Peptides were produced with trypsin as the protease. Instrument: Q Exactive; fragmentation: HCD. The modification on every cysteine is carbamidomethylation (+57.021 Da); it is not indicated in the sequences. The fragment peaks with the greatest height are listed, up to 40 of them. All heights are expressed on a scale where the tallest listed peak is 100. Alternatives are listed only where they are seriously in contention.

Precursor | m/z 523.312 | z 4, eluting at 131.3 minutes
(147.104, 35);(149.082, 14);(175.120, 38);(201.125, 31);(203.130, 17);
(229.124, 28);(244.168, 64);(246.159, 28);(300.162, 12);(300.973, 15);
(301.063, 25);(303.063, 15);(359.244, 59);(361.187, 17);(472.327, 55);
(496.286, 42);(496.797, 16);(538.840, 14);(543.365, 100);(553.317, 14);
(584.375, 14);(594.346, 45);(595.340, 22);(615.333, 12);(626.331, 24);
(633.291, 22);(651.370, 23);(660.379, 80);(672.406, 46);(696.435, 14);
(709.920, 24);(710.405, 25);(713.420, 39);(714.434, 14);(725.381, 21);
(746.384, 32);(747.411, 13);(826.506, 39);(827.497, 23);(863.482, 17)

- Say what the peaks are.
  175.12	y1 +R
246.16	y2 +A
359.24	y3 +I
472.33	y4 +L
543.37	y5 +A
672.41	y6 +E
496.29	b8^2
660.38	b11^2 +ITN
594.35	b10-H2O^2
651.37	b11-H2O^2

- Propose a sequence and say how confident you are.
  {"KLEEIIHQITNVEALIAR": "almost certain"}

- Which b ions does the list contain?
  b8 and b11.

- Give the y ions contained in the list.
  y1, y2, y3, y4, y5 and y6.

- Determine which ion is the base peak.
  At m/z 543.365 the ion is y5, which denotes the last 5 residues (ALIAR), charge 1+.

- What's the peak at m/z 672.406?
  You are looking at y6 at m/z 672.406, which corresponds to the last 6 residues (EALIAR), charge 1+.